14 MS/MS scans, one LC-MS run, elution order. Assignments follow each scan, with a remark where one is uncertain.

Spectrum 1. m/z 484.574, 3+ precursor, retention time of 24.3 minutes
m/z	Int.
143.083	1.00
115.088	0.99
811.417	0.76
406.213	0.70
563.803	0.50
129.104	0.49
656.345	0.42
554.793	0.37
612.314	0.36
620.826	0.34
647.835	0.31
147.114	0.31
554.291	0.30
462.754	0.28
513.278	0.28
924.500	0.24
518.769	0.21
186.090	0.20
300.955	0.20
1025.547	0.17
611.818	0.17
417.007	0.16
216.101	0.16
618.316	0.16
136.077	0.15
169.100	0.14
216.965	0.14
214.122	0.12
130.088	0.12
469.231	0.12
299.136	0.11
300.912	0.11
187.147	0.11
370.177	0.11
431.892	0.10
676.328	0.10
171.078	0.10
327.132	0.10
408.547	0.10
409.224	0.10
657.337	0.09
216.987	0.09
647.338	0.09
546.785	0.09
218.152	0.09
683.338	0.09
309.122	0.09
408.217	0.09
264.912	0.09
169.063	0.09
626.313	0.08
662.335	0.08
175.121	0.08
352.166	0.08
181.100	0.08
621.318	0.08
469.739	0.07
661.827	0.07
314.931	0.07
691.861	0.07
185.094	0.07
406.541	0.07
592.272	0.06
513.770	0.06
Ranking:
* ESQAVRNEEYAR (prob. 0.90)
Modifications: none
Peaks accounted for: y9++ isotope 554.793, y9++ 554.291, y8++ 518.769, y10++ 618.316, Y immonium 136.077, y7++ 469.231, b3-H2O 327.132, y3 409.224, y11++ isotope 662.335, y1 175.121, y11++ 661.827

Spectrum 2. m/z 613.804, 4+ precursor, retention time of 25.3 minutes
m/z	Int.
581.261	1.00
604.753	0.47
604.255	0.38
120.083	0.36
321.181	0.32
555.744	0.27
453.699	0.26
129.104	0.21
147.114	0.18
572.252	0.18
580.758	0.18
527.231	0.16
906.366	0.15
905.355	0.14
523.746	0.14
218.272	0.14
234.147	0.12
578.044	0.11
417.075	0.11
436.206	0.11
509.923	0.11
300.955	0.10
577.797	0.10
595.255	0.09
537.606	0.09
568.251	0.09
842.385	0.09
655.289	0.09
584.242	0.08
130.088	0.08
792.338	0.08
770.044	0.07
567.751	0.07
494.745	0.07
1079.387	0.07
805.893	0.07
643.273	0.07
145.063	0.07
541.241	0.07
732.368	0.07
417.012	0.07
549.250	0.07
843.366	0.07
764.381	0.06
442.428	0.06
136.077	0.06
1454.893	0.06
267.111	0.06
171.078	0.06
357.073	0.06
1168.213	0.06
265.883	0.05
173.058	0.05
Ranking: not identified

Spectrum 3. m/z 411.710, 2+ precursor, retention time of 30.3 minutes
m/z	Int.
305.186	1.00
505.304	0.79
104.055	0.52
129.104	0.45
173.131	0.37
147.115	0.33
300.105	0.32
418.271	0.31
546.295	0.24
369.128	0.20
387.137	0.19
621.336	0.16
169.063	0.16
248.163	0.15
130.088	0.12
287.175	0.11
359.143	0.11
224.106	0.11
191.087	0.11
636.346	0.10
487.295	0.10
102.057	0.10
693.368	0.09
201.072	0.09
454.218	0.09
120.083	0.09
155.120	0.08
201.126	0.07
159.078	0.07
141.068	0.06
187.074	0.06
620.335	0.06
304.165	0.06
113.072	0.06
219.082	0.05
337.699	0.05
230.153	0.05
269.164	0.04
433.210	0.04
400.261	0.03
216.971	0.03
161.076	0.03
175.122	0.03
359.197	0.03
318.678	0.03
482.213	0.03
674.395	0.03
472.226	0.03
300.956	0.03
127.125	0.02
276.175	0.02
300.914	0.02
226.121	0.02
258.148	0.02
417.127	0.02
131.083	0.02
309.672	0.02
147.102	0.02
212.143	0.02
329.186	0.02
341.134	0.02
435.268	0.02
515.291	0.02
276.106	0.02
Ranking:
* EGMSIGTK (prob. 0.98)
Modifications: none
Peaks accounted for: y3 305.186, y5 505.304, M immonium 104.055, y1-H2O 129.104, y1 147.115, b3-H2O 300.105, y4 418.271, b4-H2O 387.137, b2-H2O 169.063, y2 248.163, y1-NH3 130.088, y3-H2O 287.175, int(MS-CO) 191.087, y6 636.346, y5-H2O 487.295, a1 102.057, y7 693.368, int(MS-H2O) 201.072, y4-NH3++ 201.126, a2 159.078, b2 187.074, int(MS) 219.082, y2-H2O 230.153, y4-H2O 400.261, int(SIGT) 359.197, y6++ 318.678, int(SIG) 258.148, y6-H2O++ 309.672, int(GMS) 276.106

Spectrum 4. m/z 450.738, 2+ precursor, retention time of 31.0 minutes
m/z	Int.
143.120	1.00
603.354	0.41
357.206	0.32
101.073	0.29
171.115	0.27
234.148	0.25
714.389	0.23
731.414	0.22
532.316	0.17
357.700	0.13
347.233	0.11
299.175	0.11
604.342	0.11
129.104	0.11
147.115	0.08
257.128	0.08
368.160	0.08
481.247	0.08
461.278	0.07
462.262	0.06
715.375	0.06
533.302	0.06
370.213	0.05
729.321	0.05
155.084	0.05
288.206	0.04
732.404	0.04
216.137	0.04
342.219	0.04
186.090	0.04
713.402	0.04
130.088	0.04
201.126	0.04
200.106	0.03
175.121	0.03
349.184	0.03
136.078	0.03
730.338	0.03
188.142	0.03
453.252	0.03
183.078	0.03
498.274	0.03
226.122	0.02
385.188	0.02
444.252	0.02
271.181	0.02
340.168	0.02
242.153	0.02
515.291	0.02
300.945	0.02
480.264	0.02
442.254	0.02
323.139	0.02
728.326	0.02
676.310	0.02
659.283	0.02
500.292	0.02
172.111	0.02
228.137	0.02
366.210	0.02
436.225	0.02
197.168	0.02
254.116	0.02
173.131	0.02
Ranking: not identified

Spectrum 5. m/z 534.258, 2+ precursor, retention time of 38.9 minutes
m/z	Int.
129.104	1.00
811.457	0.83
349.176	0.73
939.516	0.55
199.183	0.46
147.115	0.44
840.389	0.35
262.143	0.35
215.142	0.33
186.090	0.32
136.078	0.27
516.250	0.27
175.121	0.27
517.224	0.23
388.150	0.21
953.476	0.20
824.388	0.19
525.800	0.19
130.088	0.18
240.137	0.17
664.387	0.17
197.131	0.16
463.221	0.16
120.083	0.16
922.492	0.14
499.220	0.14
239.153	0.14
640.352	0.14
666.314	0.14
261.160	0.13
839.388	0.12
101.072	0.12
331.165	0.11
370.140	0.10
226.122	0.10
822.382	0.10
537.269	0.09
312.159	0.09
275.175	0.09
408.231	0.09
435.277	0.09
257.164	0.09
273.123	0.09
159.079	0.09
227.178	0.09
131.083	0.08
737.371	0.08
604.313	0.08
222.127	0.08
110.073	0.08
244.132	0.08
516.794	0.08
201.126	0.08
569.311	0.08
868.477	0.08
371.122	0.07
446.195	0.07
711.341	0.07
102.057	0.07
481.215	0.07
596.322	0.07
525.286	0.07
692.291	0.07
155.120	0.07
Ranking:
* DIEDSVFDK (prob. 0.35)
* other (prob. 0.65)
Peaks accounted for: y1 147.115, y2 262.143, y1-NH3 130.088, F immonium 120.083, y7 839.388, y2-H2O 244.132, a2 201.126

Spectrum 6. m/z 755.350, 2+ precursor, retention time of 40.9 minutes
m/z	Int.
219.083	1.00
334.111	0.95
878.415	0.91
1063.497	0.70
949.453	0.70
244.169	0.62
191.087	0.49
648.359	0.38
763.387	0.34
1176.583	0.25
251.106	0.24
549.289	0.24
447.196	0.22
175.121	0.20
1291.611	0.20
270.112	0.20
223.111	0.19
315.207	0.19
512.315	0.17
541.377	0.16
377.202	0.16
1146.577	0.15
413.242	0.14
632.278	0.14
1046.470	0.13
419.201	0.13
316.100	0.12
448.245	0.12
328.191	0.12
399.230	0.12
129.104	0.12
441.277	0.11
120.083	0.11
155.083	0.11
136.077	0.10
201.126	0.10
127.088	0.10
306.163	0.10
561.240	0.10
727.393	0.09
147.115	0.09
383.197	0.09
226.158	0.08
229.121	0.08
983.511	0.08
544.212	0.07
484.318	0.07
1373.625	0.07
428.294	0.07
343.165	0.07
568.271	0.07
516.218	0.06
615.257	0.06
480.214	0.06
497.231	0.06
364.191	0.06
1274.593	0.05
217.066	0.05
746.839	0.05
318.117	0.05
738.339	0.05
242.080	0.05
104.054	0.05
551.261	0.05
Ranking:
* M[Oxidation]ADLNANDVTAAMR isolated at M+1 (prob. 0.90)
Modifications: oxidation on M1
Peaks accounted for: b2 219.083, b3 334.111, a2 191.087, y6 648.359, y7 763.387, y5 549.289, b4 447.196, y1 175.121, b3-CH4SO 270.112, y3 377.202, b6 632.278, a4 419.201, b3-H2O 316.100, b2-CH4SO 155.083, y2 306.163, b5 561.240, b4-CH4SO 383.197, b5-NH3 544.212, int(DLN) 343.165, b6-NH3 615.257, M immonium 104.054

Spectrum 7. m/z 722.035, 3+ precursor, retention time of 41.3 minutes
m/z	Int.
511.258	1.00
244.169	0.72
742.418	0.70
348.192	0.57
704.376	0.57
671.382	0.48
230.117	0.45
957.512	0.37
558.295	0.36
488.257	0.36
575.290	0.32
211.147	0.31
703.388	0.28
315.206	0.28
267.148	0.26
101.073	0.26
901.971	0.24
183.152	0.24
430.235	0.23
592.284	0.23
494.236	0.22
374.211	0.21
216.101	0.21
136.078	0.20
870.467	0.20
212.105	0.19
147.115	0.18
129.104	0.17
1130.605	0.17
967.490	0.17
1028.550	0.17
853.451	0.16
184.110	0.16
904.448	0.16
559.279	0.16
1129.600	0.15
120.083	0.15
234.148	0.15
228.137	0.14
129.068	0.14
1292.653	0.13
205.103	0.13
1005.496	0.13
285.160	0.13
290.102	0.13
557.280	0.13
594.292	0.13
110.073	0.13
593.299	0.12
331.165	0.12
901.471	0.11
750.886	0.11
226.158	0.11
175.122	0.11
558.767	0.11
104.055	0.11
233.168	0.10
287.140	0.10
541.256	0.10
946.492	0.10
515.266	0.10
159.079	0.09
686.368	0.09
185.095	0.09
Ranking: none found

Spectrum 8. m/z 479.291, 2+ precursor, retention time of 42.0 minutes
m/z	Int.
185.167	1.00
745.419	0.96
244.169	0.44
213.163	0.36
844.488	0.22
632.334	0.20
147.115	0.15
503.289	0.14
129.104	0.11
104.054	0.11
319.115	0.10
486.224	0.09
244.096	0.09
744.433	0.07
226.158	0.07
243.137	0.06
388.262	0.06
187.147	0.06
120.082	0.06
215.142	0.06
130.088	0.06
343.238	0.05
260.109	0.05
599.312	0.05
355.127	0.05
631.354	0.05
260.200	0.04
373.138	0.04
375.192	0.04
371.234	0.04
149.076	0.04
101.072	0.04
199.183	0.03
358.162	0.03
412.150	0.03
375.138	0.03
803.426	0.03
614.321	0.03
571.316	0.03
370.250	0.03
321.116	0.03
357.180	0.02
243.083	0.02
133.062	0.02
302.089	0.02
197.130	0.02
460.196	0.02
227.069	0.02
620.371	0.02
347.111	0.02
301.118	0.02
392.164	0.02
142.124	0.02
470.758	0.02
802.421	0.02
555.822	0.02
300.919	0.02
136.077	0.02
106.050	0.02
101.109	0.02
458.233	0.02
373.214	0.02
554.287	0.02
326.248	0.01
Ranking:
* IVLEDQLK (prob. 0.99)
Modifications: none
Peaks accounted for: a2 185.167, y6 745.419, b2 213.163, y7 844.488, y5 632.334, y1 147.115, y4 503.289, y1-H2O 129.104, int(LEDQ) 486.224, int(DQ) 244.096, int(LE) 243.137, y3 388.262, int(LE-CO) 215.142, y1-NH3 130.088, int(EDQ-H2O) 355.127, y2 260.200, int(EDQ) 373.138, y3-NH3 371.234, Q immonium 101.072, y5-H2O 614.321, y3-H2O 370.250, int(DQL) 357.180, K immonium 101.109, y6++ 373.214, b3 326.248

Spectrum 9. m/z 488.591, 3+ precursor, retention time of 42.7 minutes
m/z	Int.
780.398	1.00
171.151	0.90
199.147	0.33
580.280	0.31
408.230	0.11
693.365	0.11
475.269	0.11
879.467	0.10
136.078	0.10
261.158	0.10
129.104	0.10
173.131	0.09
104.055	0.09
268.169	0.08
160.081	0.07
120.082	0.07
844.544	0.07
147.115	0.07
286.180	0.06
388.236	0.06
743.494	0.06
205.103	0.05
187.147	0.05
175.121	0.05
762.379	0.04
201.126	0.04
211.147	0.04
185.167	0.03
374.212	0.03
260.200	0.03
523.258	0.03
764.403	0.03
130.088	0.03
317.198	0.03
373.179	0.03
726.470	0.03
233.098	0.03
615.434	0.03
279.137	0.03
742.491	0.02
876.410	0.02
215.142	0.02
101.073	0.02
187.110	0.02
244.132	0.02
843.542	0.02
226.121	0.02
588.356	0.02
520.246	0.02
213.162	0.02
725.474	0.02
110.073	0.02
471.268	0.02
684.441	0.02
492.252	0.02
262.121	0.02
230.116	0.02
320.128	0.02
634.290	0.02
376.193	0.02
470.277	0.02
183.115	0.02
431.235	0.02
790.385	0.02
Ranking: no peptide assigned

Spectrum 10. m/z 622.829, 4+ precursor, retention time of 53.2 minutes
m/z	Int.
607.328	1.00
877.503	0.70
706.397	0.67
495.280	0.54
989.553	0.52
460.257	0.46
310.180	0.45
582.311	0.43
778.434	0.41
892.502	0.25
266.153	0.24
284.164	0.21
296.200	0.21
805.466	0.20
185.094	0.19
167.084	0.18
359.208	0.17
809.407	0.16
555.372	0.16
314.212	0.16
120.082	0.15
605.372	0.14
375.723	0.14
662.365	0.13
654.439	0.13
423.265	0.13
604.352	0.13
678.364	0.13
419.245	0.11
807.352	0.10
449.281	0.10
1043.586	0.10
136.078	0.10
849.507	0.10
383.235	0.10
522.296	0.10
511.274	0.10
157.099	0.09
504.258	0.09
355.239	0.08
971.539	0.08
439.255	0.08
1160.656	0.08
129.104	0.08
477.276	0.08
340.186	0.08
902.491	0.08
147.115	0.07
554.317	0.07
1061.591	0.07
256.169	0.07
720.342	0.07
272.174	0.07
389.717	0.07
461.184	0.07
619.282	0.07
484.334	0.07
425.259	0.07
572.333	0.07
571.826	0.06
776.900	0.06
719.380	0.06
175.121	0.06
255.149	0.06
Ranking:
* VAHALADMIENPDATHVVPGVFGK (prob. 0.90)
Modifications: none
Peaks accounted for: b8 809.407, F immonium 120.082, y13++ 662.365, y6 604.352, b7 678.364, y1-H2O 129.104, y1 147.115, y14++ 719.380
Probably mixed in: APIHYPVVPSVVFTSPR [z=3] - y1 175.121, y2 272.174, y3 359.208, b4 419.245, y4 460.257, b5 582.311, y5 607.328, y6 706.397, b7 778.434, y7 805.466, b8 877.503, y8 892.502, y9 989.553, b10 1061.591, b11 1160.656

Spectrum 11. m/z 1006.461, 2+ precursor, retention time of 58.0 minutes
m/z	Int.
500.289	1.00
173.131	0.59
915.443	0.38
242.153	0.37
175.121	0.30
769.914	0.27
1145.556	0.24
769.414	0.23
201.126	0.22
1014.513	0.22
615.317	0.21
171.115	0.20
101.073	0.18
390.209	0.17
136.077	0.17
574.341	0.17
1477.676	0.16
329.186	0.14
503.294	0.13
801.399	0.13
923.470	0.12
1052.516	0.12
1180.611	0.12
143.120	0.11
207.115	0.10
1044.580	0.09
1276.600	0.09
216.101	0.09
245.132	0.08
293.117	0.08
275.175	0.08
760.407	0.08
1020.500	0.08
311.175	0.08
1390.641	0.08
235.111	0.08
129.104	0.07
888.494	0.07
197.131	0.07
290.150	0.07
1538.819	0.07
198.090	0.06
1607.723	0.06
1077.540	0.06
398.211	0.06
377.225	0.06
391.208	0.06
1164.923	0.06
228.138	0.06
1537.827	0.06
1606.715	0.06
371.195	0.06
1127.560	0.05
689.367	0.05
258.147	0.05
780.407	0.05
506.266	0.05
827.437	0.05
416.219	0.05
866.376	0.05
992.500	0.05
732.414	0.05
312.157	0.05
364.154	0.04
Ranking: not identified

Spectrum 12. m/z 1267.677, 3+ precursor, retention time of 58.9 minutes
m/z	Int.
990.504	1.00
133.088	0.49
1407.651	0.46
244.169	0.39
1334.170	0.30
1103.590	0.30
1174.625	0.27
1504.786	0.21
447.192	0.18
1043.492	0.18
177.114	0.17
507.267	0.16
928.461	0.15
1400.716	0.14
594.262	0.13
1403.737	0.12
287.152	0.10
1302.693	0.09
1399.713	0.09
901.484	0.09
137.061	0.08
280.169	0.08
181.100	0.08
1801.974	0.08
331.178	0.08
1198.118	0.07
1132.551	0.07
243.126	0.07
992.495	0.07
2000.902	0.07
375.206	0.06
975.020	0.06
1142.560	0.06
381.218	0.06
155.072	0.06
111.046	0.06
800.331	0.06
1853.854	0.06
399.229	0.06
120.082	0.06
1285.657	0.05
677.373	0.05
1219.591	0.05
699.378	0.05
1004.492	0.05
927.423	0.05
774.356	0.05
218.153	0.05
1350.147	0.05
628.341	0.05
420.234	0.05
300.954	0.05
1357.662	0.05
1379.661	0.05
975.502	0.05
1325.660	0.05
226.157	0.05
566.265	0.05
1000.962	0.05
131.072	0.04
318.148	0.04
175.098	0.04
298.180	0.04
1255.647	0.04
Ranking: unidentified

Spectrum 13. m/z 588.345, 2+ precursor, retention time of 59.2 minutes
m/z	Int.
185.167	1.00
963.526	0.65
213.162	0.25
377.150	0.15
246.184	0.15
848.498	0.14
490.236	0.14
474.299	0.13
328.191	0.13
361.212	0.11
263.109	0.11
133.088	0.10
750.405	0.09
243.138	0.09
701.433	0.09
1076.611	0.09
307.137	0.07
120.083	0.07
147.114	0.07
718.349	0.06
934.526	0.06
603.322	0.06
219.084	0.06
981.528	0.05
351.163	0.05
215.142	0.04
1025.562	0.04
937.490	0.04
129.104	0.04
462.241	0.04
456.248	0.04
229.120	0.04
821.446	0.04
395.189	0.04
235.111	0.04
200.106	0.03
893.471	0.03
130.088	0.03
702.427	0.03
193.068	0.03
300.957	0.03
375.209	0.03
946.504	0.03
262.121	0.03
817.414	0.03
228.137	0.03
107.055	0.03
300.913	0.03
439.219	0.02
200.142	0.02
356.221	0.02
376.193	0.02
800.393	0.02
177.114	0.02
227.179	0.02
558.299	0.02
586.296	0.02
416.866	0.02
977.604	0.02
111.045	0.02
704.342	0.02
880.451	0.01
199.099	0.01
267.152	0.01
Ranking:
* VIDFNILDVK (prob. 0.99)
Modifications: none
Peaks accounted for: a2 185.167, y8 963.526, b2 213.162, int(DFN) 377.150, y2 246.184, y7 848.498, int(IDFN) 490.236, y4 474.299, b3 328.191, y3 361.212, y6 701.433, y9 1076.611, F immonium 120.083, y1 147.114, y1-H2O 129.104, int(NILD) 456.248, int(ID) 229.120, y1-NH3 130.088, int(FNI) 375.209, y8-NH3 946.504, int(FN) 262.121, int(NI) 228.137, int(NI-CO) 200.142, int(IDF) 376.193, int(IL) 227.179

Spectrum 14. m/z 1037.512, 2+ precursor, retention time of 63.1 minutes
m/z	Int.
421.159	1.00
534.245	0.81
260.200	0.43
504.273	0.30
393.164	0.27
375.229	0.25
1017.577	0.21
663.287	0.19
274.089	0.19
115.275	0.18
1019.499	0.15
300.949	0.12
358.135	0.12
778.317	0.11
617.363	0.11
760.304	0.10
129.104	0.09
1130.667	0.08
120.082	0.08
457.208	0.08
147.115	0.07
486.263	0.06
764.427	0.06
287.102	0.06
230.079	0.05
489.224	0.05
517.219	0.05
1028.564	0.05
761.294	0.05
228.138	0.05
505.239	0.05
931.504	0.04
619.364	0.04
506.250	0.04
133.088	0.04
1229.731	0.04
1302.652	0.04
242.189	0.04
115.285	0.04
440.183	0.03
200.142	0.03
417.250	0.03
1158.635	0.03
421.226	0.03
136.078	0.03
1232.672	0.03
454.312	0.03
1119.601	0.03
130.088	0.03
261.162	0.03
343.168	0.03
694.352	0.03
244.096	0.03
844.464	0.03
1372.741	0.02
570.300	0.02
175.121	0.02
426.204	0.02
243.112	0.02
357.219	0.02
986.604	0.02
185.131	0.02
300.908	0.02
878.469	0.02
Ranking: no peptide assigned

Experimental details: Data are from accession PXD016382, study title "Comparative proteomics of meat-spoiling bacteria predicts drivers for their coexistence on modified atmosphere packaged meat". Conditions of this sample: material: bacterial cells; medium: meat simulation medium; time: exponential growth phase. Cleaved with trypsin. MS2 spectra: HCD, acquired on Q Exactive HF-X.